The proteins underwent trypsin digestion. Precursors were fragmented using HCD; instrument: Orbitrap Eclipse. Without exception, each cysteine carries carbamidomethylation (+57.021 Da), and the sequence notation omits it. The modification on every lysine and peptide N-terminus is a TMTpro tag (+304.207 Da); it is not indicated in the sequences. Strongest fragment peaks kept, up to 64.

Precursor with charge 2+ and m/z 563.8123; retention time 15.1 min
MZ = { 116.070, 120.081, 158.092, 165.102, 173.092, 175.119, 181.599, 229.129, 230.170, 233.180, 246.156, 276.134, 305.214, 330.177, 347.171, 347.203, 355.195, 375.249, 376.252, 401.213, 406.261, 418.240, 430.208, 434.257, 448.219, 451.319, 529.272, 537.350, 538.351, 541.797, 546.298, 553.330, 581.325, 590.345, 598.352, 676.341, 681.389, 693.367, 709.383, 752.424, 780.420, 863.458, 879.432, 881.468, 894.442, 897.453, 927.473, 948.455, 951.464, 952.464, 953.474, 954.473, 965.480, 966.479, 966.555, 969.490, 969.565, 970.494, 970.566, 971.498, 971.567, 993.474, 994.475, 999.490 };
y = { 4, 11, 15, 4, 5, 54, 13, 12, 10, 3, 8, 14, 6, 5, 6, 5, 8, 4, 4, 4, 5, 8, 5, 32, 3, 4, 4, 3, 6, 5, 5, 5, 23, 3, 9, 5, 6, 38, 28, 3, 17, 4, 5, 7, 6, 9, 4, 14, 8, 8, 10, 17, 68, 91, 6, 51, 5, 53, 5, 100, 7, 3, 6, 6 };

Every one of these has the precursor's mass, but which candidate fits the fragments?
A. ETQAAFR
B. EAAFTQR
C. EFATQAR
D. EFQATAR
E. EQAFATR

Answer: D, EFQATAR. Tally of matched b and y ions: 3 for A, 3 for B, 7 for C, 11 for D and 5 for E.

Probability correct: 0.99
What each peak is:
ion	m/z
y1+	175.119
y2+	246.156
y3+	347.203
y4+	418.240
y5+	546.298
y6+	693.367
b1+	434.257
b2+	581.325
b3+	709.383
b4+	780.420
b5+	881.468
y1-NH3+	158.092
y2-NH3+	229.129
y3-NH3+	330.177
y4-NH3+	401.213
y5-NH3+	529.272
y6-NH3+	676.341
b5-H2O+	863.458
a1+	406.261
a2+	553.330
a3+	681.389
a4+	752.424
internal FQA	347.171
internal FQAT	448.219
Imm-F	120.081
tag ion	305.214